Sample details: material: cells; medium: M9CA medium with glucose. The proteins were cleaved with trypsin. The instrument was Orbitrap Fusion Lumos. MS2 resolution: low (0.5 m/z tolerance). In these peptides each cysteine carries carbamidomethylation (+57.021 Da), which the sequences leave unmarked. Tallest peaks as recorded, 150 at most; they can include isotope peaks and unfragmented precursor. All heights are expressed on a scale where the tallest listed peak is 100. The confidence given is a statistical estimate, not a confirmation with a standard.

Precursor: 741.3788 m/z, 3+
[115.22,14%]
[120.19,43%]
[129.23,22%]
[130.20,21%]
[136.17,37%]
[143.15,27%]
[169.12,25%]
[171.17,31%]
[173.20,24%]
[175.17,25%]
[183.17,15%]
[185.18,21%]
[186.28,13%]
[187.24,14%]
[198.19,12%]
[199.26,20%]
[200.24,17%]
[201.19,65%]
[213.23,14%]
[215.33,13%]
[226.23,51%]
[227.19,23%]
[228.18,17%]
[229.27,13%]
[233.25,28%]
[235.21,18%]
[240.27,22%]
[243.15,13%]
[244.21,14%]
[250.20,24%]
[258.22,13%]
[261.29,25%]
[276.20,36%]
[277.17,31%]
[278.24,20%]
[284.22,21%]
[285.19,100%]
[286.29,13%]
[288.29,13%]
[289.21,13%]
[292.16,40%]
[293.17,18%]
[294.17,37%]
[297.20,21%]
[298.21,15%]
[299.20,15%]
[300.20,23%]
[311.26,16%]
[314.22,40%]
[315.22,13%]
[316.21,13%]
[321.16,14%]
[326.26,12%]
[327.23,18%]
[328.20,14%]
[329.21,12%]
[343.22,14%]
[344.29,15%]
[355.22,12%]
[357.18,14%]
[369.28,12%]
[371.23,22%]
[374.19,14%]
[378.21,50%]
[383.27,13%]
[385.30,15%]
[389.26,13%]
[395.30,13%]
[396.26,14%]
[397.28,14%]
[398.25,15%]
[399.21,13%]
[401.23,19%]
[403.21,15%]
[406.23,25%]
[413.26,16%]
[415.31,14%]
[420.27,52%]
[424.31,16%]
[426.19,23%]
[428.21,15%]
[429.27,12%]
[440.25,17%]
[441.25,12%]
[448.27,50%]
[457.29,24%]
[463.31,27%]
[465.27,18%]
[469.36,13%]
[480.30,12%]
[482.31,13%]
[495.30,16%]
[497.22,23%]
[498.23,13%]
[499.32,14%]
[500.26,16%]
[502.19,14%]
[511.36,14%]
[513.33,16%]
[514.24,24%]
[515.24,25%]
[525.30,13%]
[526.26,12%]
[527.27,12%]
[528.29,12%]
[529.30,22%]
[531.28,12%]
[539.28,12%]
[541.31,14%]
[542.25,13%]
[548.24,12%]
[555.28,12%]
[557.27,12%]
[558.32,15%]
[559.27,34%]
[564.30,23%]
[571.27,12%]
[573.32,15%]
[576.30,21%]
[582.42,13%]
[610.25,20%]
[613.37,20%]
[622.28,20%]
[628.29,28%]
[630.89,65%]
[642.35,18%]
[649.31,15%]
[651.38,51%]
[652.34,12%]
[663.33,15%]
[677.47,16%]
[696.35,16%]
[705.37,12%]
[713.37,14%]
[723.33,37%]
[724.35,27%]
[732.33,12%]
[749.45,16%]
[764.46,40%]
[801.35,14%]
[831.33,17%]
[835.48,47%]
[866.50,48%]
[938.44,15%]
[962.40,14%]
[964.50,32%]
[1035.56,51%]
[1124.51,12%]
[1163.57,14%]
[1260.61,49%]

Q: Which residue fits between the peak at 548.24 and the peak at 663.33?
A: That is a gap of 115.09, so it matches aspartate (D) (residue mass 115.03).

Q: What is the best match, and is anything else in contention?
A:
1) AEIFSDPAMPQAEALSYLLR	0.99

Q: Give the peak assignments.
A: 175.17: y1; 401.23: y3; 564.30: y4; 651.38: y5; 764.46: y6; 835.48: y7; 964.50: y8; 1035.56: y9; 1163.57: y10; 582.42: y10²⁺; 1260.61: y11; 630.89: y11²⁺; 696.35: y12²⁺; 314.22: b3; 548.24: b5; 663.33: b6; 831.33: b8; 962.40: b9; 201.19: b2 or y3²⁺; 732.33: a7 or y13²⁺; 120.19: immonium F; 136.17: immonium Y; 652.34: y5 isotope

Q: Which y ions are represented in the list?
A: y1, y3, y4, y5, y6, y7, y8, y9, y10, y11 and y12.

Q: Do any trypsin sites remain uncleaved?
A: No.

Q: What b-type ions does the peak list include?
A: b3, b5, b6, b8 and b9.